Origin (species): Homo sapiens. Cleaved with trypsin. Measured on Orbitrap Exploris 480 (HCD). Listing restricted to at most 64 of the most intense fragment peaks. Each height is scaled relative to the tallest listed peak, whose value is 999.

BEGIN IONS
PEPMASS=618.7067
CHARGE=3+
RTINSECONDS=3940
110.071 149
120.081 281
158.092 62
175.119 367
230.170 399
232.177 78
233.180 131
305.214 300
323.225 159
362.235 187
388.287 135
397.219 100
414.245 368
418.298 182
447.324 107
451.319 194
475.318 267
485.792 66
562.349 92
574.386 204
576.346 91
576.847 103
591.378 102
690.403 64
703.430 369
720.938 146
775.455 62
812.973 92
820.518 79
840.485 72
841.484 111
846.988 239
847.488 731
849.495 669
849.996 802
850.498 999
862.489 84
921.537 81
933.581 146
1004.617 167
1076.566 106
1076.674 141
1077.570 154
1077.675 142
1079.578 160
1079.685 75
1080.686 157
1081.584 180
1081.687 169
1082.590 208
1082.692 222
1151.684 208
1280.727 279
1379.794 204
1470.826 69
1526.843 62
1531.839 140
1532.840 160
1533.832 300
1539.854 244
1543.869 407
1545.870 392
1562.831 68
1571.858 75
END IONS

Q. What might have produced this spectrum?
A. [TMTpro]-GIVEFASK[TMTpro]PAAR
P(correct): 99%

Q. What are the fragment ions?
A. 175.119 [y1] | 414.245 [y4] | 933.581 [y6] | 1004.617 [y7] | 1151.684 [y8] | 576.346 [y8++] | 1280.727 [y9] | 1379.794 [y10] | 690.403 [y10++] | 362.235 [b1] | 475.318 [b2] | 574.386 [b3] | 703.430 [b4] | 850.498 [b5] | 921.537 [b6] | 720.938 [b8++] | 158.092 [y1-NH3] | 397.219 [y4-NH3] | 447.324 [a2] | 591.378 [internal-ASK[TMTpro]] | 120.081 [imm(F)] | 305.214 [tag ion] | 576.847 [y8++ 13C]

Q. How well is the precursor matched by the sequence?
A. m/z (calc) = 618.7079; error = -2.0 ppm.

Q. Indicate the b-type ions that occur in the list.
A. b1, b2, b3, b4, b5, b6 and b8.

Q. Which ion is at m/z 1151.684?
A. The peak at m/z 1151.684 comes from y8, that is, the last 8 residues (FASKPAAR), charge 1+.